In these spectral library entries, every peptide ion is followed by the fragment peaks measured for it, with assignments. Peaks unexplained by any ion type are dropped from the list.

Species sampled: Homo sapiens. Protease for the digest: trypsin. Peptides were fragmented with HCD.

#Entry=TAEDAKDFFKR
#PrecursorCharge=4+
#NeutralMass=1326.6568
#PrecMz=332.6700
120.081:60 [imm(F)] 145.097:38 [a2] 155.081:22 [b2-H2O]
158.092:2 [y1-NH3] 173.092:67 [b2] 175.119:45 [y1]
200.139:9 [int AK] 201.087:21 [int AE] 225.645:9 [y3++]
235.108:10 [int DF-CO] 244.130:3 [int KD] 263.103:2 [int DF]
276.171:3 [int FK] 284.124:3 [b3-H2O] 286.188:6 [y2-NH3]
299.179:40 [y4++] 302.134:2 [b3] 303.214:42 [y2]
304.508:45 [y7+++] 315.164:3 [int DAK] 342.852:6 [y8+++]
348.178:3 [y5-NH3++] 356.692:25 [y5++] 385.864:2 [y9+++]
409.545:14 [y10+++] 411.734:2 [y6-H2O++] 412.228:18 [y6-NH3++]
420.740:43 [y6++] 430.193:8 [int DAKD] 450.282:49 [y3]
456.258:52 [y7++] 504.765:9 [y8-H2O++] 505.260:6 [y8-NH3++]
513.772:80 [y8++] 569.290:26 [y9-H2O++] 578.293:25 [y9++]
597.351:52 [y4] 695.354:8 [y5-NH3] 712.377:100 [y5]
840.469:11 [y6]
Confidence: firm

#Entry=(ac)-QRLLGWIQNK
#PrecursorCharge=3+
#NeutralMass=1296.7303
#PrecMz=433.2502
101.071:6 [imm(Q)] 129.102:21 [y1-H2O] 130.087:5 [y1-NH3]
147.113:13 [y1] 159.092:100 [imm(W)] 164.093:6 [b2++]
216.113:14 [int GW-CO] 220.636:10 [b3++] 242.151:9 [int IQ]
243.111:7 [int QN] 244.110:14 [int GW] 244.131:6 [y2-NH3]
251.655:5 [y4++] 261.155:37 [y2] 310.150:14 [b2-NH3]
327.177:16 [b2] 336.180:13 [y5-NH3++] 371.203:25 [y3-H2O]
372.188:44 [y3-NH3] 389.214:36 [y3] 398.726:4 [b6++]
412.265:10 [a3] 423.237:15 [b3-NH3] 440.261:36 [b3]
485.275:5 [y4-NH3] 502.299:65 [y4] 525.355:5 [a4]
536.324:4 [b4-NH3] 553.346:12 [b4] 564.343:3 [y9++]
593.343:21 [b5-NH3] 610.366:56 [b5] 688.378:13 [y5]
745.401:19 [y6] 779.427:8 [b6-NH3] 796.449:27 [b6]
Confidence: firm

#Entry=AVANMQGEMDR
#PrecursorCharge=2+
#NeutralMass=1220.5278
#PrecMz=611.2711
143.118:100 [a2] 158.093:10 [y1-NH3] 169.061:8 [int GE-H2O]
171.113:64 [b2] 175.119:46 [y1] 186.087:27 [int AN]
187.071:4 [int GE] 218.096:3 [int NM-CO] 242.150:11 [b3]
246.091:4 [int NM] 260.106:6 [int MQ] 273.119:6 [y2-NH3]
285.156:7 [int VAN] 290.145:4 [y2] 317.127:12 [int ANM]
339.166:4 [b4-NH3] 356.193:8 [b4] 404.159:7 [y3-NH3]
421.186:21 [y3] 425.164:4 [y7-NH3++] 433.677:4 [y7++]
487.230:3 [b5] 550.229:7 [y4] 590.219:4 [y5-NH3]
607.250:84 [y5] 717.296:11 [y6-H2O] 718.280:20 [y6-NH3]
735.308:59 [y6] 866.349:51 [y7] 963.367:12 [y8-NH3]
980.391:45 [y8] 1034.402:19 [y9-NH3] 1051.429:96 [y9]
Confidence: firm

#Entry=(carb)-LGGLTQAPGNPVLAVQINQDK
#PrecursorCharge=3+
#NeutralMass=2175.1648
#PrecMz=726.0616
129.102:36 [a1] 130.086:14 [y1-NH3] 147.113:21 [y1]
157.097:20 [b1] 214.118:33 [b2] 228.134:24 [int GGL]
269.124:42 [int PGN] 271.140:100 [b3] 311.170:19 [int NPV]
329.182:12 [int GGLT] 340.159:15 [int APGN] 366.177:8 [int PGNP]
373.174:10 [y3-NH3] 384.225:29 [b4] 465.247:13 [int PGNPV]
467.265:12 [b5-H2O] 485.274:12 [b5] 504.238:28 [y4]
595.320:9 [b6-H2O] 613.334:8 [b6] 617.324:26 [y5]
666.353:11 [b7-H2O] 667.342:9 [b7-NH3] 684.368:24 [b7]
745.385:33 [y6] 746.908:12 [y14++] 747.410:16 [y14++ isotope]
782.423:8 [y15++] 782.928:8 [y15++ isotope] 844.453:41 [y7]
915.489:52 [y8] 934.469:8 [b10-H2O] 1028.572:53 [y9]
1224.700:32 [y11] 1492.823:10 [y14]
Confidence: firm

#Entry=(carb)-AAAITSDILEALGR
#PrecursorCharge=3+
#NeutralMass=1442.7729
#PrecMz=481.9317
102.056:10 [imm(E)] 115.051:57 [b1] 115.087:6 [int AA-CO]
143.082:6 [int AA] 157.134:14 [int AI-CO] 158.093:5 [a2]
161.092:5 [int TS-CO] 175.119:13 [y1] 185.128:5 [int AI]
186.088:72 [b2] 187.144:5 [int IT-CO] 189.088:4 [int TS]
215.114:10 [y2-NH3] 215.139:13 [int IT] 229.129:5 [a3]
232.141:25 [y2] 243.134:12 [int LE] 257.125:83 [b3]
286.104:11 [int TSD-H2O] 286.176:4 [int AIT] 304.113:16 [int TSD]
345.225:24 [y3] 370.210:30 [b4] 416.261:60 [y4]
417.200:10 [int ITSD] 453.251:4 [b5-H2O] 471.258:19 [b5]
527.297:5 [y5-H2O] 545.305:100 [y5] 658.390:58 [y6]
771.475:12 [y7] 886.499:11 [y8] 973.530:21 [y9]
1074.576:18 [y10]
Confidence: firm